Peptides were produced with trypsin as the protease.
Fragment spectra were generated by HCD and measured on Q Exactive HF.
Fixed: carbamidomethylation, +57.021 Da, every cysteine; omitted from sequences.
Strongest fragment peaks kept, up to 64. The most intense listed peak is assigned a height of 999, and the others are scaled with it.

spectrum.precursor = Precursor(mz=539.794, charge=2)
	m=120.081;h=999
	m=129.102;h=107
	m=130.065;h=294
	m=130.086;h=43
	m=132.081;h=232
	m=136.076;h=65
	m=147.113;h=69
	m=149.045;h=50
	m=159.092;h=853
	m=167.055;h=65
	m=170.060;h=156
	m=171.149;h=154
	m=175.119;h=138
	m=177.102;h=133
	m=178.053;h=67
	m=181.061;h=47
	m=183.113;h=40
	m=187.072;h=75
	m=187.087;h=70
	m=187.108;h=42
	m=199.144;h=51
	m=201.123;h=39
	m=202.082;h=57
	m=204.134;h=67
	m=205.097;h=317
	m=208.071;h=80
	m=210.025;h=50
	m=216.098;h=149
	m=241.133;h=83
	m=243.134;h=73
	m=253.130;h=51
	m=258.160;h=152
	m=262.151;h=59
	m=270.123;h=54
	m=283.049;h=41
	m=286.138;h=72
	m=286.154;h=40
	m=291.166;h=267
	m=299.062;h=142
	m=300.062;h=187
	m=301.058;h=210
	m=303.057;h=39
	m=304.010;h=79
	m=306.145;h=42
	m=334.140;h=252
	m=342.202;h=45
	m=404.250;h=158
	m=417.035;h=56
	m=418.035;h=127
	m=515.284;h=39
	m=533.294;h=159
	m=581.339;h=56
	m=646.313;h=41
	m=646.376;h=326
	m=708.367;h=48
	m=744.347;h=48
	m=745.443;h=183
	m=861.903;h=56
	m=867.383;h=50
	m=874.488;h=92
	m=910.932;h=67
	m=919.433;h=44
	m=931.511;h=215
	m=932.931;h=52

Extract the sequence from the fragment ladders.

The precursor appears at m/z 539.794 with charge 2+; its neutral mass is 1077.573 Da.

Stepping through the y ions from the C-terminus, beginning from water plus a proton (19.018):
y1 147.113: +128.095 = K
y2 204.134: +57.021 = G
y3 291.166: +87.032 = S
y4 404.250: +113.084 = L/I
y5 533.294: +129.044 = E
y6 646.376: +113.082 = L/I
y7 745.443: +99.067 = V
y8 874.488: +129.045 = E
y9 931.511: +57.023 = G
What is left from the last y ion to MH+: 147.07 = F

b ladder as read from the N-terminus, with a proton (1.007) as the base:
b2 205.097: +204.090 = possibly F + G (order not shown)
b3 334.140: +129.043 = E

matched_peptide = FGEVLEISGK; calculated_mass = 1077.571 Da. Telling L from I takes more than these masses.

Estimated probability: 99%
Identified fragments:
| m/z | ion |
|---|---|
| 120.08 | imm(F) |
| 129.10 | y1-H2O |
| 130.09 | y1-NH3 |
| 147.11 | y1 |
| 177.10 | a2 |
| 183.11 | int IS-H2O |
| 187.07 | int GE |
| 187.09 | b2-H2O |
| 187.11 | y2-NH3 |
| 201.12 | int IS |
| 204.13 | y2 |
| 205.10 | b2 |
| 243.13 | int LE |
| 286.14 | int GEV |
| 291.17 | y3 |
| 306.15 | a3 |
| 334.14 | b3 |
| 342.20 | int EVL |
| 404.25 | y4 |
| 515.28 | y5-H2O |
| 533.29 | y5 |
| 646.38 | y6 |
| 745.44 | y7 |
| 874.49 | y8 |
| 931.51 | y9 |